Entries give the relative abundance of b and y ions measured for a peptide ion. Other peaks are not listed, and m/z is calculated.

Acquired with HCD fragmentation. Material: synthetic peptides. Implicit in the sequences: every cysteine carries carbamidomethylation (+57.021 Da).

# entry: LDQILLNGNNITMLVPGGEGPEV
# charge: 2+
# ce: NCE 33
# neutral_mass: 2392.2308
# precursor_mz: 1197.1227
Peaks
(118.086,1) y1, (229.118,44) b2, (247.129,11) y2, (344.182,149) y3, (357.177,108) b3
(401.203,121) y4, (470.261,83) b4, (530.246,16) y5, (583.345,63) b5, (587.267,40) y6
(644.289,33) y7, (696.429,30) b6, (741.341,1000) y8, (810.472,11) b7, (840.410,92) y9
(867.493,9) b8, (953.494,9) y10, (981.536,8) b9, (1095.579,19) b10, (1208.663,18) b11
(1309.711,6) b12, (1440.752,4) b13, (1553.836,2) b14

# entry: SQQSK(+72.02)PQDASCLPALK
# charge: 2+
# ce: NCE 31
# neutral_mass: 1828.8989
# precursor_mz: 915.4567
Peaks
(147.113,402) y1, (216.098,842) b2, (260.197,234) y2, (331.234,104) y3, (344.156,442) b3
(428.287,1000) y4, (431.188,375) b4, (486.225,82) b8(2+), (541.371,126) y5, (631.305,199) b5
(728.357,80) b6, (785.862,35) b14(2+), (971.443,87) b8, (1129.512,9) b10, (1614.816,30) y14

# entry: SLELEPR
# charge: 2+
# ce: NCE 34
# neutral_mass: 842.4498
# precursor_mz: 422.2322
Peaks
(175.119,332) y1, (201.123,310) b2, (272.172,1000) y2, (330.166,45) b3, (401.214,103) y3
(514.298,440) y4, (643.341,935) y5, (756.425,26) y6

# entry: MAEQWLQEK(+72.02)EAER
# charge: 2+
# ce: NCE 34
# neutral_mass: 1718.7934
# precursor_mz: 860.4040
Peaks
(175.119,340) y1, (203.085,260) b2, (304.162,59) y2, (332.127,214) b3, (375.199,154) y3
(460.186,129) b4, (504.241,176) y4, (646.265,121) b5, (704.357,281) y5, (833.400,380) y6
(961.458,833) y7, (1074.543,1000) y8, (1260.622,651) y9, (1388.680,142) y10, (1517.723,70) y11

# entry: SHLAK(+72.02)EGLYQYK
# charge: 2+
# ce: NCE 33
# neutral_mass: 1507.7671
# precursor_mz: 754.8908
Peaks
(147.113,98) y1, (225.098,1000) b2, (310.176,157) y2, (338.182,426) b3, (409.219,133) b4
(438.235,86) y3, (601.298,134) y4, (609.336,97) b5, (711.375,33) y11(2+), (738.378,79) b6
(771.404,149) y6, (795.400,89) b7, (900.446,139) y7, (908.484,129) b8, (1071.547,93) b9
(1100.562,165) y8, (1171.599,324) y9, (1199.605,59) b10, (1284.683,272) y10, (1362.669,13) b11